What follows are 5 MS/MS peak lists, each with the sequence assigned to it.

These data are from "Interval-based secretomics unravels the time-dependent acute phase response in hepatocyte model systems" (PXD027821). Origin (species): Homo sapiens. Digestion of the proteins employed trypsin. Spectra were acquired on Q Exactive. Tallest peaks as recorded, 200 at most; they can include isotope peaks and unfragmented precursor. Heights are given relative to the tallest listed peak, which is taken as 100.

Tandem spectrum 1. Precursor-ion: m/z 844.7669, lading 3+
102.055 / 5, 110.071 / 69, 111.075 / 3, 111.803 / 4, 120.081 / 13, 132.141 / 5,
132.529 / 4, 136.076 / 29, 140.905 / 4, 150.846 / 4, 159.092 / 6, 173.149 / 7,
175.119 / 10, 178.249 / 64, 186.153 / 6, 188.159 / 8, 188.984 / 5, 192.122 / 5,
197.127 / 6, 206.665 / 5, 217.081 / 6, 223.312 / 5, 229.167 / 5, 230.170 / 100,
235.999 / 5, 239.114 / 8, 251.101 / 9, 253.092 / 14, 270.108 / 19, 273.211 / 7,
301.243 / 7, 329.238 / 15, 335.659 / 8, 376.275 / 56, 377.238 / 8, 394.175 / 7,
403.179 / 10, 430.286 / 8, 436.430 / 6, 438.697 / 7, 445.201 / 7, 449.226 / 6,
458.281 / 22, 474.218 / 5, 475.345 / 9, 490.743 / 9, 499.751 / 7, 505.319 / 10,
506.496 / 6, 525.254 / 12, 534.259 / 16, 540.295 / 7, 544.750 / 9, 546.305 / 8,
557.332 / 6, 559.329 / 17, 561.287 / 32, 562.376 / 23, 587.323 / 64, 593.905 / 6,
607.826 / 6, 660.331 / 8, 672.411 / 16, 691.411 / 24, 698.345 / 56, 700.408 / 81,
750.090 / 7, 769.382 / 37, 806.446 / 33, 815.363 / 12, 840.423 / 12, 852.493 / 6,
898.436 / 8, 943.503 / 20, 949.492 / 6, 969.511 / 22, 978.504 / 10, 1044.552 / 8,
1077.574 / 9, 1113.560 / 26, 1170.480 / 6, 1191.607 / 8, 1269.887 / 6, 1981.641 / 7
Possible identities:
1. [+229.1629]-VEELPGDSGVEFTHDESVK[+229.1629] (0.99)
Formula: C105[13C]8H176N24[15N]2O39
Annotated peaks: 376.275 y(1); 475.345 y(2); 562.376 y(3); 806.446 y(5); 943.503 y(6); 1044.552 y(7); 329.238 b(1); 458.281 b(2); 587.323 b(3); 700.408 b(4); 969.511 b(7); 1113.560 b(9); 301.243 a(1); 430.286 a(2); 559.329 a(3); 672.411 a(4); 217.081 int(ES); 239.114 int(TH); 253.092 int(HD); 270.108 int(PGD); 102.055 immonium E; 110.071 immonium H; 120.081 immonium F; 230.170 cleaved tag; 111.075 immonium H isotope

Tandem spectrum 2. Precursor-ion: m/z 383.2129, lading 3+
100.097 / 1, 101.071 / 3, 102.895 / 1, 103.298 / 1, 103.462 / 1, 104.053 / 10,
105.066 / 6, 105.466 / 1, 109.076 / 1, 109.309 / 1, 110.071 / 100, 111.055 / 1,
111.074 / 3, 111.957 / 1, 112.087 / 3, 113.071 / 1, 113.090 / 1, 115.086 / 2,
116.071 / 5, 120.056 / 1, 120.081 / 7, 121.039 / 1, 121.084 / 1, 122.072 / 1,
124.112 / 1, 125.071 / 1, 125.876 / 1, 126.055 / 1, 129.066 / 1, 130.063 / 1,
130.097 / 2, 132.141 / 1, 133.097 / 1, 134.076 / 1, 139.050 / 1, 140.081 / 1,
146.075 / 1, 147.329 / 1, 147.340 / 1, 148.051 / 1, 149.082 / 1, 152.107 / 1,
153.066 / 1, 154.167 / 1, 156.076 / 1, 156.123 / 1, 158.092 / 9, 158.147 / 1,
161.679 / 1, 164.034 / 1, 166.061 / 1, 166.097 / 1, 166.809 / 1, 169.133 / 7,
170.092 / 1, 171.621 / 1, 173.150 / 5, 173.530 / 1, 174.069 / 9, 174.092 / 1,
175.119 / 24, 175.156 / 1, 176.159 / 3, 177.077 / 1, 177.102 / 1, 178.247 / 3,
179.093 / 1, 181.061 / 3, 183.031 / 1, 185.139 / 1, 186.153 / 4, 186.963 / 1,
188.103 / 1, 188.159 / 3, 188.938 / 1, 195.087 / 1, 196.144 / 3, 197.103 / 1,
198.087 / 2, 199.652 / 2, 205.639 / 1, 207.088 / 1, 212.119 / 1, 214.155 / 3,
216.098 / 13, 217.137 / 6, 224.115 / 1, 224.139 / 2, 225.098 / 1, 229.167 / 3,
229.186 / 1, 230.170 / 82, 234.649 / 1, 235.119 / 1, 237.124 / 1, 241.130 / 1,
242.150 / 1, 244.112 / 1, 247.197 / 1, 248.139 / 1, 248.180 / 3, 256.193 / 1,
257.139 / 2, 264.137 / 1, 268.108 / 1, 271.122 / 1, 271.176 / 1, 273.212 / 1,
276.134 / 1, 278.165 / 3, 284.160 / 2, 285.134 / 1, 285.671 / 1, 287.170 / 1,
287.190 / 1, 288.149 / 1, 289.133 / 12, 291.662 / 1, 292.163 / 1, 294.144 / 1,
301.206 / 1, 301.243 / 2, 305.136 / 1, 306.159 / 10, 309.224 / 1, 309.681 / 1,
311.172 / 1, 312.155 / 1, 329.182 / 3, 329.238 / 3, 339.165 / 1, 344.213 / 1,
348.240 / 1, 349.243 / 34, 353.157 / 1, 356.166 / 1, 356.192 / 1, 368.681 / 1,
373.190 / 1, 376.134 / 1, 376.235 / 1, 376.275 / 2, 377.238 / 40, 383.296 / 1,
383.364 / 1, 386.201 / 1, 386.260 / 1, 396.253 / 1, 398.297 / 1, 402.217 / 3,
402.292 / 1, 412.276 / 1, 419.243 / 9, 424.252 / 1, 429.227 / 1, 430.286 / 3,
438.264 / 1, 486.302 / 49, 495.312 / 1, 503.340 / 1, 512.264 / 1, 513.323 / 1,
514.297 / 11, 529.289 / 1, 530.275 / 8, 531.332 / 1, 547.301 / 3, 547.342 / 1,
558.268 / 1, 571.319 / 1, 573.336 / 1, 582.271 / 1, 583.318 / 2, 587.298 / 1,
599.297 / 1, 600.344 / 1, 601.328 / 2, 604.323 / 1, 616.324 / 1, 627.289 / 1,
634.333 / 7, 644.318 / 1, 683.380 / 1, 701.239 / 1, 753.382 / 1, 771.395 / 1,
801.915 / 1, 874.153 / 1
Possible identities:
1. [+229.1629]-FHSQLMR (0.99)
Formula: C48[13C]4H83N14[15N]O12S
Annotated peaks: 175.119 y(1); 306.159 y(2); 419.243 y(3); 547.301 y(4); 634.333 y(5); 771.395 y(6); 386.201 y(6)++; 377.238 b(1); 514.297 b(2); 601.328 b(3); 158.092 y(1)-NH3; 288.149 y(2)-H2O; 289.133 y(2)-NH3; 402.217 y(3)-NH3; 529.289 y(4)-H2O; 530.275 y(4)-NH3; 616.324 y(5)-H2O; 753.382 y(6)-H2O; 583.318 b(3)-H2O; 292.163 b(3)-H2O++; 356.192 b(4)-H2O++; 349.243 a(1); 486.302 a(2); 573.336 a(3); 188.103 int(SQ-CO); 197.103 int(HS-CO); 198.087 int(SQ-H2O); 207.088 int(HS-H2O); 214.155 int(QL-CO); 216.098 int(SQ); 225.098 int(HS); 242.150 int(QL); 311.172 int(SQL-H2O); 329.182 int(SQL); 353.157 int(HSQ); 373.190 int(QLM); 101.071 immonium Q; 104.053 immonium M; 110.071 immonium H; 112.087 immonium R-NH3; 120.081 immonium F; 230.170 cleaved tag; 111.074 immonium H isotope; 113.090 immonium R-NH3 isotope; 121.084 immonium F isotope

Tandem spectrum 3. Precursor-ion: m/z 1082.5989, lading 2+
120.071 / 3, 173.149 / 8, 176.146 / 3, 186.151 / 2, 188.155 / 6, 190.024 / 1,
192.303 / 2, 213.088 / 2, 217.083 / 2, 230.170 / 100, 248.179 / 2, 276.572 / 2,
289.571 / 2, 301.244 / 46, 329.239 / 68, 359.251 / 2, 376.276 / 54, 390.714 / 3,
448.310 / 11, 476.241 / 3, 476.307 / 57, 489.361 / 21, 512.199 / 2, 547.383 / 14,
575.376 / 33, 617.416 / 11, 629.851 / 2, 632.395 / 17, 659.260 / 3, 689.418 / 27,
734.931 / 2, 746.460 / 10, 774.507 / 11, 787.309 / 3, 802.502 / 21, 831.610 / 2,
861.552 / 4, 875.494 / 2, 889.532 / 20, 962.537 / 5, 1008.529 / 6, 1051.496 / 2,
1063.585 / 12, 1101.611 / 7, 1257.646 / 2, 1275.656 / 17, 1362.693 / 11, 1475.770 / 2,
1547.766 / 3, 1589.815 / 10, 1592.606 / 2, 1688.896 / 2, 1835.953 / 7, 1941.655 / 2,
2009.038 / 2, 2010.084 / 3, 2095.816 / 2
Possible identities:
1. [+229.1629]-VFVGGLSPDTSEEQIK[+229.1629] (0.99)
Formula: C91[13C]8H160N20[15N]2O31
Annotated peaks: 376.276 y(1); 489.361 y(2); 617.416 y(3); 746.460 y(4); 875.494 y(5); 962.537 y(6); 1063.585 y(7); 1275.656 y(9); 1362.693 y(10); 1475.770 y(11); 1589.815 y(13); 1688.896 y(14); 1835.953 y(15); 329.239 b(1); 476.307 b(2); 575.376 b(3); 632.395 b(4); 689.418 b(5); 802.502 b(6); 889.532 b(7); 1101.611 b(9); 1547.766 b(13); 359.251 y(1)-NH3; 1257.646 y(9)-H2O; 301.244 a(1); 448.310 a(2); 547.383 a(3); 774.507 a(6); 213.088 int(PD); 217.083 int(DT); 230.170 cleaved tag

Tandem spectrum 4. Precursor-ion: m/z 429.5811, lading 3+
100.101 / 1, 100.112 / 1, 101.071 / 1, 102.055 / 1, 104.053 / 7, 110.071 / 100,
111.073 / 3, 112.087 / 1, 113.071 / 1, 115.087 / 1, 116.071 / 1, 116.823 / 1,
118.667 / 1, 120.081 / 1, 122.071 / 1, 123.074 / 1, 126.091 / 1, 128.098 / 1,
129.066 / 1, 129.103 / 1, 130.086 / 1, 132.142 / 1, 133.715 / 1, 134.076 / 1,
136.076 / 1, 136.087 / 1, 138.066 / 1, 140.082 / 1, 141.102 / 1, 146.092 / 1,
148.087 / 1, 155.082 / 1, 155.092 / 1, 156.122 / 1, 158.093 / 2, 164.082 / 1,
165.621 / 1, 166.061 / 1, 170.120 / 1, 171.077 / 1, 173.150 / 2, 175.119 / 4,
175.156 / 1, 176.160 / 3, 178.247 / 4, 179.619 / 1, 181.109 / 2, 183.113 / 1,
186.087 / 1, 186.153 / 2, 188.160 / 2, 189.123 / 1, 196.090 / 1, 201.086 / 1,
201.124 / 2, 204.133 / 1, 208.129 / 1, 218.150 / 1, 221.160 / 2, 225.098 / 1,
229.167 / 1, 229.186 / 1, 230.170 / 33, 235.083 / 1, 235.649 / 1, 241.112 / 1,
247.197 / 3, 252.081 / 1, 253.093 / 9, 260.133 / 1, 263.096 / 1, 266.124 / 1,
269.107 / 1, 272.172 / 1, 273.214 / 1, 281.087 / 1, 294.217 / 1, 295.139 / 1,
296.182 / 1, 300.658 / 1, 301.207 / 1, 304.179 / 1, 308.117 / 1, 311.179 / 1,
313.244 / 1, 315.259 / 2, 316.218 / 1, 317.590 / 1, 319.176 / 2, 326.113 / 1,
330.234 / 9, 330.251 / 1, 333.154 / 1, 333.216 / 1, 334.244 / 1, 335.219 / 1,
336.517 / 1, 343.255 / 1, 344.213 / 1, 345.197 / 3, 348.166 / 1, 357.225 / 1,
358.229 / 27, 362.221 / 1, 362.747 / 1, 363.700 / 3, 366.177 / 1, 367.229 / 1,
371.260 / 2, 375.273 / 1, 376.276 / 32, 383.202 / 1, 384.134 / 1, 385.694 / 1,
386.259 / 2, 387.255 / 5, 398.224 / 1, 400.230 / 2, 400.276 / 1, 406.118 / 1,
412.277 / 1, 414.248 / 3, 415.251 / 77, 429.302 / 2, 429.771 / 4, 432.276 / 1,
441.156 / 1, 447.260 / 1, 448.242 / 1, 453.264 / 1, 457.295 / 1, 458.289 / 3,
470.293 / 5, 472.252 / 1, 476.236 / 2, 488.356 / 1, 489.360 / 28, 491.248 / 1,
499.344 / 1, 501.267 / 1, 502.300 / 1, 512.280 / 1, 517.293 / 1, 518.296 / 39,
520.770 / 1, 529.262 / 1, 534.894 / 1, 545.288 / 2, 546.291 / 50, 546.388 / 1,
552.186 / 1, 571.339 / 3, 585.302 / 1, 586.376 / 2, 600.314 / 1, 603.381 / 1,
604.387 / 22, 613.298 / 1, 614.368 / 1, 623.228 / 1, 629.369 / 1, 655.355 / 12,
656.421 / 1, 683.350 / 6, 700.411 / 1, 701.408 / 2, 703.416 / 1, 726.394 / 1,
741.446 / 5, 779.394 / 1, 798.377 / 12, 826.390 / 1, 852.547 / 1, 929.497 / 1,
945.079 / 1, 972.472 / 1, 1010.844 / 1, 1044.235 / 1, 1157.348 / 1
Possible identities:
1. [+229.1629]-QGMHDLK[+229.1629] (0.99)
Formula: C50[13C]8H97N13[15N]2O15S
Annotated peaks: 376.276 y(1); 489.360 y(2); 604.387 y(3); 741.446 y(4); 358.229 b(1); 415.251 b(2); 546.291 b(3); 683.350 b(4); 798.377 b(5); 586.376 y(3)-H2O; 362.221 y(4)-H2O++; 398.224 b(2)-NH3; 529.262 b(3)-NH3; 330.234 a(1); 387.255 a(2); 518.296 a(3); 655.355 a(4); 225.098 int(HD-CO); 241.112 int(MH-CO); 253.093 int(HD); 269.107 int(MH); 366.177 int(HDL); 384.134 int(MHD); 441.156 int(GMHD); 101.071 immonium Q; 104.053 immonium M; 110.071 immonium H; 230.170 cleaved tag; 111.073 immonium H isotope

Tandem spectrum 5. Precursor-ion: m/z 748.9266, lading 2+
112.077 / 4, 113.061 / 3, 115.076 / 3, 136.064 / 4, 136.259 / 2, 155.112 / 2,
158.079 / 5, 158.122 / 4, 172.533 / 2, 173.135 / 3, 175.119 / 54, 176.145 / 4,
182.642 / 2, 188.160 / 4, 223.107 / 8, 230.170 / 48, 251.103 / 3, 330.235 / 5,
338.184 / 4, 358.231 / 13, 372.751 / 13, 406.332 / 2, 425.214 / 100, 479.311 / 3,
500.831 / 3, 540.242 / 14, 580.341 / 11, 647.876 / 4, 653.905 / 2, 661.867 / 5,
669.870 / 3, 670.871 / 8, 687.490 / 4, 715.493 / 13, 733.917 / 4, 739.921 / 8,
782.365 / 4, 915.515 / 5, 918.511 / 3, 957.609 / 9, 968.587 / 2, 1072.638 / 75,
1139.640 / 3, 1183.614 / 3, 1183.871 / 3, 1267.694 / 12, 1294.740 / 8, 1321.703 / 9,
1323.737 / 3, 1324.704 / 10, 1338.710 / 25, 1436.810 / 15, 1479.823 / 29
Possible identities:
1. [+229.1629]-QK[+229.1629]LEDSYR (0.99)
Formula: C60[13C]8H111N15[15N]2O20
Annotated peaks: 175.119 y(1); 338.184 y(2); 425.214 y(3); 540.242 y(4); 782.365 y(6); 1139.640 y(7); 358.231 b(1); 715.493 b(2); 957.609 b(4); 479.311 b(4)++; 1072.638 b(5); 580.341 b(6)++; 661.867 b(7)++; 330.235 a(1); 687.490 a(2); 739.921 p-H2O++; 223.107 int(SY-CO); 251.103 int(SY); 230.170 cleaved tag